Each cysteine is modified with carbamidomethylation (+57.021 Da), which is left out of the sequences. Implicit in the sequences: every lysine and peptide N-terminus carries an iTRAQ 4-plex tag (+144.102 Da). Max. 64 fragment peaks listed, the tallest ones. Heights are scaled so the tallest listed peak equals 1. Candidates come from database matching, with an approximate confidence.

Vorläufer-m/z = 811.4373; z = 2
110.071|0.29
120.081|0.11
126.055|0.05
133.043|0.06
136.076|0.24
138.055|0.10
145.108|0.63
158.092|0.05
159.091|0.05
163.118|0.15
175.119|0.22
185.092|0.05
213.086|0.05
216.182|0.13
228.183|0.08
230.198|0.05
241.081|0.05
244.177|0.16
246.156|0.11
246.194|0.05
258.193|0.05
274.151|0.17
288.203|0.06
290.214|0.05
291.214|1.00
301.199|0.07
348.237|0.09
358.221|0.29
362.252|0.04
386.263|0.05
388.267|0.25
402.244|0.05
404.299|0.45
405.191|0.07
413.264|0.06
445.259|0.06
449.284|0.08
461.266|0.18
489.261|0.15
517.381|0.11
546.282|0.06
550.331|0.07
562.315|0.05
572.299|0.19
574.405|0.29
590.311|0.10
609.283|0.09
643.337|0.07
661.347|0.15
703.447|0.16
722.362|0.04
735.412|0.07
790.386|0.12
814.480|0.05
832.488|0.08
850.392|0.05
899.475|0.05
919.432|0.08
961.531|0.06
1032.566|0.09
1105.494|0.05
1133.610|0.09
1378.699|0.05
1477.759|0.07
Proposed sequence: VNMTAEEEGLLK
Match probability: 0.99
Modified residues: only the fixed ones
Elemental formula: C64[13C]6H120N16[15N]2O23S
Theoretical neutral mass: 1620.8636 Da
Protein: L-lactate dehydrogenase C chain (Ldhc, P00342)
Position in protein: 306-317
Order not shown by the fragments: none
Identified fragments: cleaved tag 145.108, a1 216.182, b1 244.177, y1 291.214, b2 358.221, y2 404.299, a3 461.266, b3 489.261, y3 517.381, a4 562.315, b4-H2O 572.299, y4 574.405, b4 590.311, b5-H2O 643.337, b5 661.347, y5 703.447, b6 790.386, y6-H2O 814.480, y6 832.488, b7 919.432, y7 961.531, y8 1032.566, b9 1105.494, y9 1133.610, y11 1378.699

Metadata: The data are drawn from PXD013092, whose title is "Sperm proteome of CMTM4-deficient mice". The sample analysed here came from Mus musculus. Digest: trypsin. Instrument used: Q Exactive.